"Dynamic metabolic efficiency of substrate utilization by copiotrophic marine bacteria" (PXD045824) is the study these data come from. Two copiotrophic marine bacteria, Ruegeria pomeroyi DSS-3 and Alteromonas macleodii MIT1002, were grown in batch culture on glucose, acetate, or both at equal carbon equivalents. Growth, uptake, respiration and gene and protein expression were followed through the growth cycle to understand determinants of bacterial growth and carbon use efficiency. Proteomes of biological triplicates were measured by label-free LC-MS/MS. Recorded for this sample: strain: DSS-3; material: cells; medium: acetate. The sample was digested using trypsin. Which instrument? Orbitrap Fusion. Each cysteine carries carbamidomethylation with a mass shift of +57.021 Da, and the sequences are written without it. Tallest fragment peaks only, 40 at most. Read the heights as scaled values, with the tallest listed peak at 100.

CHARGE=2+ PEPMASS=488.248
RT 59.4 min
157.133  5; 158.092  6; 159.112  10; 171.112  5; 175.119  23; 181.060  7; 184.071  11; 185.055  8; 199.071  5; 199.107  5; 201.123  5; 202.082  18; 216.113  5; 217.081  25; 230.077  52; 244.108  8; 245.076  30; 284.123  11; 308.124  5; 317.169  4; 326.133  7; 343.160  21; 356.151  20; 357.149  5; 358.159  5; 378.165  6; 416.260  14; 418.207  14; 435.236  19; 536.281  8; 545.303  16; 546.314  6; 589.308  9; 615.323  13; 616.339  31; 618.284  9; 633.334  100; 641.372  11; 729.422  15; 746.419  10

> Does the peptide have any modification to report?
No, there is none to report.

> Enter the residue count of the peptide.
It has 8 residues.

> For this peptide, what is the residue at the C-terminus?
R = arginine.

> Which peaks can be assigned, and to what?
175.119 (y1), 435.236 (y3), 536.281 (y4), 633.334 (y5), 317.169 (y5 2+), 746.419 (y6), 230.077 (b2), 343.160 (b3), 158.092 (y1-NH3), 418.207 (y3-NH3), 615.323 (y5-H2O), 326.133 (b3-NH3), 202.082 (a2), 171.112 (int(PT-CO)), 199.107 (int(PT))

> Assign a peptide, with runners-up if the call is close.
#1 NDLPTPYR	almost certain

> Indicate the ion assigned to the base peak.
m/z 633.334 represents y5, namely the last 5 residues (PTPYR), charge 1+.

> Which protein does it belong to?
Histidine--tRNA ligase (hisS, Q5LVN3, Ruegeria pomeroyi), residues 107 to 114.

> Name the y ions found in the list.
y1, y3, y4, y5 and y6.

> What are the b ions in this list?
b2 and b3.